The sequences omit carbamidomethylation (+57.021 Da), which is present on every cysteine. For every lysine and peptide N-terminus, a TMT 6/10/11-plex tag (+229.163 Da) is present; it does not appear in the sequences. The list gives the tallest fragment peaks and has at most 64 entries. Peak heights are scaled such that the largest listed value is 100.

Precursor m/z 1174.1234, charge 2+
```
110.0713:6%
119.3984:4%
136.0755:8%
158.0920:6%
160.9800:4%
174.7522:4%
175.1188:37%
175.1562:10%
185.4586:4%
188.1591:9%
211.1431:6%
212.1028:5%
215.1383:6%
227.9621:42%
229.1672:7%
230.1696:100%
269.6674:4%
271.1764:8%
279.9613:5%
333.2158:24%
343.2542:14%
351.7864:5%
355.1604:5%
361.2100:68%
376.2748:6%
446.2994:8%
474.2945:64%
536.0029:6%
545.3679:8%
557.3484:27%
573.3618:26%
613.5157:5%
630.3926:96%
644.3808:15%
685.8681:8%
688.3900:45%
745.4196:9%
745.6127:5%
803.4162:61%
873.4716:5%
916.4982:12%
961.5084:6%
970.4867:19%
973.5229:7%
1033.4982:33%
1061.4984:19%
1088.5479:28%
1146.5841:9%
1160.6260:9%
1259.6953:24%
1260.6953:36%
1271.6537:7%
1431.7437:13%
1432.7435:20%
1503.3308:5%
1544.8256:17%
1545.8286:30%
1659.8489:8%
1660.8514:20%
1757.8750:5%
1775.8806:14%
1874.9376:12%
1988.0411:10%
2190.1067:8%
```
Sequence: MLVDDIGDVTVTNDGATILR 98%
Molecular formula: C97[13C]4H172N25[15N]O35S; Explained intensity: 67%; Cleavages seen: 12 of 19; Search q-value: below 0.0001; Source protein: T-complex protein 1 subunit alpha (CCT1, P12613); Precursor neutral mass: 2346.232 Da; Order not shown by the fragments: T10-N13, G15-L19
Peak annotations: 158.0920 y1-17, 175.1188 y1, 215.1383 internal TI, 230.1696 cleaved tag, 271.1764 y2-17, 333.2158 a1, 361.2100 b1, 446.2994 a2, 474.2945 b2, 545.3679 a3, 573.3618 b3, 630.3926 y6, 688.3900 b4, 745.4196 y7, 803.4162 b5, 916.4982 b6, 973.5229 b7, 1088.5479 b8, 1160.6260 y11, 1259.6953 y12, 1260.6953 y12 M+1, 1431.7437 y14, 1432.7435 y14 M+1, 1544.8256 y15, 1545.8286 y15 M+1, 1659.8489 y16

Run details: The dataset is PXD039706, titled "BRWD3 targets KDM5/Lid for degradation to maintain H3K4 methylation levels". The sample was taken from Drosophila melanogaster. Experimental condition: material: embryos; time: 18-24 h after egg laying; extract: anti-HA immunoprecipitation; mixed conditions: BRWD3-HA IP and Oregon-R control IP, 3 replicates each. The protease here was trypsin. The mass spectrometer used was Orbitrap Fusion, with HCD as the fragmentation method.